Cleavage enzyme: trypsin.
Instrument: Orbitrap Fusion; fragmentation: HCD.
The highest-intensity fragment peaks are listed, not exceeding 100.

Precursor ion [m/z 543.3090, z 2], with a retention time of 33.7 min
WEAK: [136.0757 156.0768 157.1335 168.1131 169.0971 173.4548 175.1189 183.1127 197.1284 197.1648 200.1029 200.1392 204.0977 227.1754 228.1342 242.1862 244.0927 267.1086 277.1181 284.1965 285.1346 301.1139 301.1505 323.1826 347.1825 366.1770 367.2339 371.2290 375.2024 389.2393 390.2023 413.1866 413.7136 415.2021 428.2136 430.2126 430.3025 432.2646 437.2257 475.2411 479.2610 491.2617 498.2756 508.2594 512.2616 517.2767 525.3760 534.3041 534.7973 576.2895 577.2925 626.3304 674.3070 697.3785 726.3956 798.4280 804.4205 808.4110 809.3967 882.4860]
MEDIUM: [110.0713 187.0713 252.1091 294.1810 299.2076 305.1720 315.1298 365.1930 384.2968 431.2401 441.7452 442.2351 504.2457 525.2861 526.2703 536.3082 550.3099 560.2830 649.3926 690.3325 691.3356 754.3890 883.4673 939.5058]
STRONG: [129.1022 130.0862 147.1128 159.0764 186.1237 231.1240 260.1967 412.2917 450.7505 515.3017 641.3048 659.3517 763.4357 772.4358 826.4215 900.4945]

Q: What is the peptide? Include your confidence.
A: GKHNIFEIK
How sure: very high, 99%

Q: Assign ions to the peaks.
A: 110.07 imm H, 129.10 y1-H2O, 130.09 y1-NH3, 147.11 y1, 168.11 b2-H2O, 169.10 b2-NH3, 186.12 b2, 200.14 int. NI-CO, 228.13 int. NI, 242.19 y2-H2O, 252.11 int. HN, 260.20 y2, 277.12 int. FE, 305.17 b3-H2O, 323.18 b3, 365.19 int. HNI, 371.23 y3-H2O, 375.20 int. NIF, 389.24 y3, 390.20 int. IFE, 413.71 b7 2+, 437.23 b4, 441.75 y7-H2O 2+, 442.24 y7-NH3 2+, 450.75 y7 2+, 504.25 int. NIFE, 512.26 int. HNIF, 534.30 precursor-H2O 2+, 534.80 precursor-NH3 2+, 536.31 y4, 550.31 b5, 649.39 y5, 697.38 b6, 763.44 y6, 798.43 a7, 808.41 b7-H2O, 809.40 b7-NH3, 826.42 b7, 882.49 y7-H2O, 883.47 y7-NH3, 900.49 y7, 939.51 b8

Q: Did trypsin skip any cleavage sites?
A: No cut occurred after K2, so the count is 1.

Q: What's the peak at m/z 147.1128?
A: The ion at m/z 147.1128 is y1, corresponding to the last residue (K), charge 1+.